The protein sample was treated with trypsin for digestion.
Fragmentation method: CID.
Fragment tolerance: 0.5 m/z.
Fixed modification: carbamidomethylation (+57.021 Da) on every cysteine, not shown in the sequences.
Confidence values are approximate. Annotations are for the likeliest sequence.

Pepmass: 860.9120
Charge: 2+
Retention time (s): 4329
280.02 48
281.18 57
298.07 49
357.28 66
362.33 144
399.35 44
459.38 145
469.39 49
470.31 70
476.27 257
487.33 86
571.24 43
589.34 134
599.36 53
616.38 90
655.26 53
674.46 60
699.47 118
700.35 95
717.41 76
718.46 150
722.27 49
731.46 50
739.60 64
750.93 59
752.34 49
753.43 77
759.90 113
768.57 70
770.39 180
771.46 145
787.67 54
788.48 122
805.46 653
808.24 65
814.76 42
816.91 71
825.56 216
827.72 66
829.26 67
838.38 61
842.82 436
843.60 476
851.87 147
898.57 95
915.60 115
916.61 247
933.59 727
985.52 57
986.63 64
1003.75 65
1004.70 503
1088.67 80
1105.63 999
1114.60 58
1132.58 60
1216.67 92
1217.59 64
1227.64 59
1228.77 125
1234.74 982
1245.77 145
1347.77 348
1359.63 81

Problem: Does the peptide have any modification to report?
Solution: No.

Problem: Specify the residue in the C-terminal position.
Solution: Lysine (K).

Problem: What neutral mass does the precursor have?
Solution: 1719.809 Da, calculated as (m/z − 1.00728) × 2.

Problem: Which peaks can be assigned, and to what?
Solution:
362.33 → y3 +SQK
476.27 → y4 +N
589.34 → y5 +I
718.46 → y6 +E
805.46 → y7 +S
933.59 → y8 +Q
1004.70 → y9 +A
1105.63 → y10 +T
1234.74 → y11 +E
1347.77 → y12 +I
674.46 → y12++
768.57 → y14++ +GM
825.56 → y15++ +N
487.33 → b5
616.38 → b6 +E
717.41 → b7 +T
788.48 → b8 +A
916.61 → b9 +Q
1132.58 → b11 +SE
1245.77 → b12 +I
1359.63 → b13 +N
915.60 → y8-H2O
1088.67 → y10-NH3
1216.67 → y11-H2O
357.28 → b4-NH3
469.39 → b5-H2O
470.31 → b5-NH3
599.36 → b6-NH3
699.47 → b7-H2O
770.39 → b8-H2O
898.57 → b9-H2O
985.52 → b10-H2O
1114.60 → b11-H2O
1227.64 → b12-H2O
459.38 → a5 or y4-NH3
851.87 → precursor-H2O++

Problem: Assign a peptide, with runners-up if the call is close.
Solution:
* ANGMIETAQSEINSQK (confidence 0.99)

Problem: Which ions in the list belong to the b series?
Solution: b5, b6, b7, b8, b9, b11, b12 and b13.

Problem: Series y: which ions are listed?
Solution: y3, y4, y5, y6, y7, y8, y9, y10, y11, y12, y14 and y15.

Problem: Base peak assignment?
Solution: The peak at m/z 1105.63 belongs to y10, i.e. the last 10 residues (TAQSEINSQK), charge 1+.